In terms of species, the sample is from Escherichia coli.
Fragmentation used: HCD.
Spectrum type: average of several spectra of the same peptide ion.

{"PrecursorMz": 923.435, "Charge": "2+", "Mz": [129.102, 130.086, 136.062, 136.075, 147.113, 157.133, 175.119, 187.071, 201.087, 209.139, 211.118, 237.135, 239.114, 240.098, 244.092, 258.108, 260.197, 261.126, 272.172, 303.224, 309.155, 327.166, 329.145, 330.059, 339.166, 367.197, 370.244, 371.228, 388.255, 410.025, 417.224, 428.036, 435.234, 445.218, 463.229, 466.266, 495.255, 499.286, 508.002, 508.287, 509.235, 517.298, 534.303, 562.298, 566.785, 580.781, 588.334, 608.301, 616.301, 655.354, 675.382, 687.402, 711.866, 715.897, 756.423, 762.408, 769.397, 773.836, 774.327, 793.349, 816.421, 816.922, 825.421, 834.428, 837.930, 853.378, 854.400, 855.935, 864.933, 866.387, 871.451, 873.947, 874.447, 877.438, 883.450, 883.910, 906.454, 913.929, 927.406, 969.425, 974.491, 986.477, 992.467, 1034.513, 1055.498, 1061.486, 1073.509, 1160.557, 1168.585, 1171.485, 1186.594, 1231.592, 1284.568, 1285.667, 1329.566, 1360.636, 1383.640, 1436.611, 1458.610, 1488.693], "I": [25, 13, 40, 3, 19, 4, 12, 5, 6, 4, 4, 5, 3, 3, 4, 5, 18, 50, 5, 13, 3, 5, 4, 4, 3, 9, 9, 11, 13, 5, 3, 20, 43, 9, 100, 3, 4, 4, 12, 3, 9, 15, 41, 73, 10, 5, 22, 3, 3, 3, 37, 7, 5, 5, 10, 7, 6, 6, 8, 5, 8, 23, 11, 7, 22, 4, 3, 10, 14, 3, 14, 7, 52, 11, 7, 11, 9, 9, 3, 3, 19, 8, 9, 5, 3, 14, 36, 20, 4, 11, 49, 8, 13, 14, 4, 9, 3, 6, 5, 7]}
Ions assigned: y(1) at 147.113; y(2) at 260.197; y(3) at 388.255; y(4) at 517.298; y(5) at 588.334; y(6) at 687.402; y(7) at 854.400; y(8) at 969.425; y(10) at 1171.485; y(11) at 1284.568; y(12) at 1383.640; b(4) at 463.229; b(5) at 562.298; b(6) at 675.382; b(7) at 762.408; b(8) at 877.438; b(9) at 992.467; b(12) at 1329.566; b(13) at 1458.610; y(1)-H2O at 129.102; y(1)-NH3 at 130.086; y(3)-H2O at 370.244; y(3)-NH3 at 371.228; y(4)-H2O at 499.286; y(7)-H3PO4 at 756.423; y(8)-H3PO4 at 871.451; y(9)-H3PO4 at 986.477; y(10)-H3PO4 at 1073.509; y(11)-H3PO4 at 1186.594; y(12)-H3PO4 at 1285.667; y(13)-H3PO4++ at 711.866; b(4)-H2O at 445.218; b(10)-H3PO4 at 1061.486; b(11)-H3PO4 at 1160.557; b(11)-H3PO4++ at 580.781; b(12)-H3PO4 at 1231.592; b(12)-H3PO4++ at 616.301; b(13)-H3PO4 at 1360.636; b(14)-H3PO4 at 1488.693; a(4) at 435.234; a(5) at 534.303; prec-H3PO4++ at 874.447; internal AE at 201.087; internal HV-CO at 209.139; internal TH-CO at 211.118; internal HV at 237.135; internal TH at 239.114; internal EQ-H2O at 240.098; internal EQ at 258.108; internal AEQ at 329.145
Call: Q(pyro)LTHVLSDDS(ph)VAEQLK (0.99)
Molecular formula: C76H125N20O31P | Calculated monoisotopic mass: 1844.8557 Da | Matched intensity: 65% | Cleavages seen: 12 of 15 | Protein: Multiphosphoryl transfer protein (fruB, P69811)